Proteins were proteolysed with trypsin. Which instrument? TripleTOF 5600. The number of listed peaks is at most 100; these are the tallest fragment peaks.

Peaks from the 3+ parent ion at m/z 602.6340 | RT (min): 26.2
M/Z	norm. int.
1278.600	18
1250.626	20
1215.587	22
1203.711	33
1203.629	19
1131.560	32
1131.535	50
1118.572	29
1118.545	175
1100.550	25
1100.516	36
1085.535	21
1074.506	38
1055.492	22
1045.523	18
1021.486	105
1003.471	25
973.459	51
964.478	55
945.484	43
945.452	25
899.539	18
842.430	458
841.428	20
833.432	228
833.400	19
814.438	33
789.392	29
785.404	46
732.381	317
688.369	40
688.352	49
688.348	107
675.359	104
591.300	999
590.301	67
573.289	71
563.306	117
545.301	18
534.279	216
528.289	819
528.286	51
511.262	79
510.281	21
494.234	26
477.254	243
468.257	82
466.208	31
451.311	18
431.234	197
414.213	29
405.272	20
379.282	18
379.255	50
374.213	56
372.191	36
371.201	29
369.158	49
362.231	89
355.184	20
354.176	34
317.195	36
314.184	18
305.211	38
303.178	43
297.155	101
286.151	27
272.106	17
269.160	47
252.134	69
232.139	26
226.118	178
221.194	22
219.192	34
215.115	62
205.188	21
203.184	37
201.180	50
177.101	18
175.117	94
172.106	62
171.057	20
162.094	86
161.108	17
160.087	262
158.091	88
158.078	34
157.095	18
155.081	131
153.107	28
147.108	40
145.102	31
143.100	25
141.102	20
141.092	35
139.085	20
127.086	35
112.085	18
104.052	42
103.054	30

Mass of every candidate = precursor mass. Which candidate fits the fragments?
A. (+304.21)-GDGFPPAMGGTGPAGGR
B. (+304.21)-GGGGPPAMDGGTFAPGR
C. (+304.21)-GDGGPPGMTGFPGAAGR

Final answer: C, (+304.21)-GDGGPPGMTGFPGAAGR. A count of matched b and y ions gives 5 for A, 3 for B and 24 for C.

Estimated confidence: confident
Fragment annotation:
591.300	b4+
528.289	y6+
842.430	b7+
732.381	y8+
477.254	b2+
833.432	y9+
534.279	b3+
431.234	y5+
226.118	internal PGA
1118.545	y12+
155.081	internal GP
563.306	a4+
1021.486	y11+
675.359	y7+
297.155	internal PGAA
175.117	y1+
362.231	b1+
158.091	y1-NH3+
511.262	y6-NH3+
573.289	b4-H2O+
252.134	internal GPP
215.115	y2-NH3+
374.213	y4+
964.478	y10+
973.459	b8+
1131.535	b10+
688.352	b5+
785.404	b6+
303.178	y3+
104.052	immonium M
305.211	cleaved tag
1074.506	b9+
1100.516	y12-H2O+
127.086	internal GP-CO
354.176	internal PGAAG
414.213	y5-NH3+
286.151	y3-NH3+
232.139	y2+
1003.471	y11-H2O+
1215.587	y13+
112.085	immonium R-NH3
1278.600	b11+